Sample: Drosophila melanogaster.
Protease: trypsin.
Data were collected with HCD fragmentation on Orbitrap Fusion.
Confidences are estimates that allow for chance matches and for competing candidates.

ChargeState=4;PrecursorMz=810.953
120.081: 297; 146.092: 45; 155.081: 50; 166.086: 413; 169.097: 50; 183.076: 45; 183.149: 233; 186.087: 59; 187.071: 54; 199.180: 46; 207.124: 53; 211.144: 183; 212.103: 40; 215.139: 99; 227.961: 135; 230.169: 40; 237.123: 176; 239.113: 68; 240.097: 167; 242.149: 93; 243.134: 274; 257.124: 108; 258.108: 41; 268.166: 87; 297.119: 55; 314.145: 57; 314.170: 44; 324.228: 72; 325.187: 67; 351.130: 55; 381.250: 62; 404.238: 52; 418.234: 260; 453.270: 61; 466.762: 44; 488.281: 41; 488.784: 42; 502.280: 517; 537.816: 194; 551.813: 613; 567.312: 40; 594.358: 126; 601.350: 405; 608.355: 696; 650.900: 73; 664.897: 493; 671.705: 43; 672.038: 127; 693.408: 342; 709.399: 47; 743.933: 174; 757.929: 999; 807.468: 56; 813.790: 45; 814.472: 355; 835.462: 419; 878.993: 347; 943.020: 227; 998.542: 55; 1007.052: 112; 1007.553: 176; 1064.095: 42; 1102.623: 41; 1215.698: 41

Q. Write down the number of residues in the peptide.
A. The peptide has 29 residues.

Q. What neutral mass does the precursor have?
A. 3239.783 Da, where the mass equals 4 times (m/z − 1.00728).

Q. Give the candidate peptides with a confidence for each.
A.
  [TMT6plex]-GSGAVPHPAVLIGELEQQLLQANPILEAF | 0.99

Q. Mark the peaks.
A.
- imm. F, 120.081
- y1, 166.086
- internal-PA, 169.097
- internal-PI-CO, 183.149
- internal-AN, 186.087
- internal-GE, 187.071
- internal-PI, 211.144
- internal-NP, 212.103
- internal-EL-CO, 215.139
- intact tag, 230.169
- y2, 237.123
- internal-EQ-H2O, 240.097
- internal-QL, 242.149
- internal-EL, 243.134
- internal-QQ, 257.124
- internal-EQ, 258.108
- internal-AVP, 268.166
- internal-QAN, 314.145
- internal-LEA, 314.170
- internal-PIL, 324.228
- internal-NPI, 325.187
- internal-PAVL, 381.250
- b7^2, 418.234
- internal-PILE, 453.270
- b8^2, 466.762
- b4, 502.280
- b10^2, 551.813
- b5, 601.350
- b11^2, 608.355
- b12^2, 664.897
- b13^2, 693.408
- b14^2, 757.929
- a7, 807.468
- b15^2, 814.472
- b7, 835.462
- b16^2, 878.993
- b17^2, 943.020
- b18-NH3^2, 998.542
- b18^2, 1007.052
- b18^2 iso1, 1007.553
- b10, 1102.623
- b11, 1215.698

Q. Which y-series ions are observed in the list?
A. y1 and y2.

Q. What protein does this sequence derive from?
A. LP03737p1 (zip-RC, J7JVR0), residues 206 to 234.

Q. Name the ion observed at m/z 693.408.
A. Ion: b13^2. m/z: 693.408. Corresponds to the first 13 residues (GSGAVPHPAVLIG), charge 2+.